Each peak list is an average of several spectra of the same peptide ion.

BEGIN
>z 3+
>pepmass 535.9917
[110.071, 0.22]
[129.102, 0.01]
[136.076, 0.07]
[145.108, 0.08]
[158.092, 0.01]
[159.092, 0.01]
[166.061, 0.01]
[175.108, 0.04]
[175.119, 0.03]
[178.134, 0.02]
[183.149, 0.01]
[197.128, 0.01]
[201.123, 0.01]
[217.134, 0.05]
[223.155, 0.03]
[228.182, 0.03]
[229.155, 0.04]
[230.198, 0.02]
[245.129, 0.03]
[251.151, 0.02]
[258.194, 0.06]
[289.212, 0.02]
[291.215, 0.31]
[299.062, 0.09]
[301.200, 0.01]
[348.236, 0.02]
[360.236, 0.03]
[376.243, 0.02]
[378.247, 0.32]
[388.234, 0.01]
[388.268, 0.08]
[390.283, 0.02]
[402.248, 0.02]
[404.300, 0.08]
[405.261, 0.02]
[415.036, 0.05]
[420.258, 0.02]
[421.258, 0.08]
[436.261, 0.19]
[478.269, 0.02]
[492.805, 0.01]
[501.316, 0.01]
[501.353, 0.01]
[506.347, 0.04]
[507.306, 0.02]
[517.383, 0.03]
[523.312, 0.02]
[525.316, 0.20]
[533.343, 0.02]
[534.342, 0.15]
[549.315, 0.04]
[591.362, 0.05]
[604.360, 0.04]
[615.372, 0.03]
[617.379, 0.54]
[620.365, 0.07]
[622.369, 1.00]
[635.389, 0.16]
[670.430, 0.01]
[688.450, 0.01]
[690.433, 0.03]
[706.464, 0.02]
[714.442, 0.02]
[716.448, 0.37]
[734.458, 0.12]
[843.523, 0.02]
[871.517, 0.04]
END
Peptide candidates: {"[iTRAQ4plex]-IYITVHIPFSK[iTRAQ4plex]": "confident, 99%"}
Calculated monoisotopic mass: 1604.9534 Da
Share of listed intensity explained: 80%
Bonds covered: 10 of 10
Stretches of unproven order: none
Peak labels: 110.071 [Imm-H]; 136.076 [Imm-Y]; 145.108 [whole tag]; 201.123 [int(TV)]; 217.134 [int(PF-CO)]; 223.155 [int(HI-CO)]; 230.198 [a(1)]; 245.129 [int(PF)]; 251.151 [int(HI)]; 258.194 [b(1)]; 291.215 [y(1)]; 360.236 [y(2)-H2O]; 378.247 [y(2)]; 421.258 [b(2)]; 436.261 [b(6)^2]; 492.805 [b(7)^2]; 506.347 [a(3)]; 507.306 [y(3)-H2O]; 525.316 [y(3)]; 534.342 [b(3)]; 604.360 [y(4)-H2O]; 617.379 [b(4)-H2O]; 622.369 [y(4)]; 635.389 [b(4)]; 706.464 [a(5)]; 716.448 [b(5)-H2O]; 734.458 [b(5)]; 843.523 [a(6)]; 871.517 [b(6)]

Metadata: The material is from Plasmodium falciparum. Peptide fragmentation: HCD.